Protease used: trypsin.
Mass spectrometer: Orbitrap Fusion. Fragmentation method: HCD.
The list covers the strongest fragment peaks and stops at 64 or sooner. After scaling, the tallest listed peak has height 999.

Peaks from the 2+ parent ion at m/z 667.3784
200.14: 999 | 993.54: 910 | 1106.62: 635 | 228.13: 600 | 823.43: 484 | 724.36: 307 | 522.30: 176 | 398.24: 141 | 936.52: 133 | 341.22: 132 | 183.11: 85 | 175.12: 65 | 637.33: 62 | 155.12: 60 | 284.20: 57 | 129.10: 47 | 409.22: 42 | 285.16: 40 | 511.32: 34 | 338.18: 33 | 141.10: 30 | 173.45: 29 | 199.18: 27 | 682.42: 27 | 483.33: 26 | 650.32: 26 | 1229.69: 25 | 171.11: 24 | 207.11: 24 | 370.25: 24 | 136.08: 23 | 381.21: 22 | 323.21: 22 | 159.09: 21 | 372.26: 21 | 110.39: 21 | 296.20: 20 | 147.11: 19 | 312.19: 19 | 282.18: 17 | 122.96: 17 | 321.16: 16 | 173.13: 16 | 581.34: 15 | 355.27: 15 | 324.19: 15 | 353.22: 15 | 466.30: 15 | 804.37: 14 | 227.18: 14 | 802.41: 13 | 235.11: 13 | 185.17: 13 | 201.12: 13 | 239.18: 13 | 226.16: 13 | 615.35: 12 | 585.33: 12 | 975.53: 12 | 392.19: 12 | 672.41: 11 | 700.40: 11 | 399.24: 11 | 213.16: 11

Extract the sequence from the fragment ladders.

The precursor appears at m/z 667.3784 with charge 2+; its neutral mass is 1332.742 Da.

Here is the y series, read from the C-terminus and starting from water plus a proton (19.018):
y1 175.12: +156.10 = R
y2 338.18: +163.06 = Y
y3 409.22: +71.04 = A
y4 522.30: +113.08 = L/I
y5 637.33: +115.03 = D
y6 724.36: +87.03 = S
y7 823.43: +99.07 = V
y8 936.52: +113.09 = L/I
y9 993.54: +57.02 = G
y10 1106.62: +113.08 = L/I
Delta mass, final y ion to intact peptide (MH+): 227.13 = a gap that fits A + R, or L/I + N, or Q + V (order open)

b ladder from the N-terminus, baseline proton = 1.007:
b2 228.13: +227.12 = a gap that fits A + R, or L/I + N, or Q + V (order open)
b3 341.22: +113.09 = L/I
b4 398.24: +57.02 = G
b5 511.32: +113.08 = L/I

Combined: (227.12 Da)LGLVSDLAYR. These steps give only the mass of each gap. L stands for leucine or isoleucine, which have the same mass.

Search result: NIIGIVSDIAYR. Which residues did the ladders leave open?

227.12: NI, 227.127 by calculation
Whole peptide: calculated 1332.740 Da, measured 1332.742.

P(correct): 0.99
Peak assignments: 136.08 = immonium Y, 171.11 = internal-IG, 175.12 = y1, 185.17 = internal-IV-CO, 199.18 = internal-II-CO, 200.14 = a2, 207.11 = internal-AY-CO, 213.16 = internal-IV, 227.18 = internal-II, 228.13 = b2, 235.11 = internal-AY, 284.20 = internal-IIG, 321.16 = y2-NH3, 323.21 = b3-H2O, 324.19 = b3-NH3, 338.18 = y2, 341.22 = b3, 370.25 = a4, 381.21 = b4-NH3, 392.19 = y3-NH3, 398.24 = b4, 409.22 = y3, 483.33 = a5, 511.32 = b5, 522.30 = y4, 637.33 = y5, 724.36 = y6, 823.43 = y7, 936.52 = y8, 975.53 = y9-H2O, 993.54 = y9, 1106.62 = y10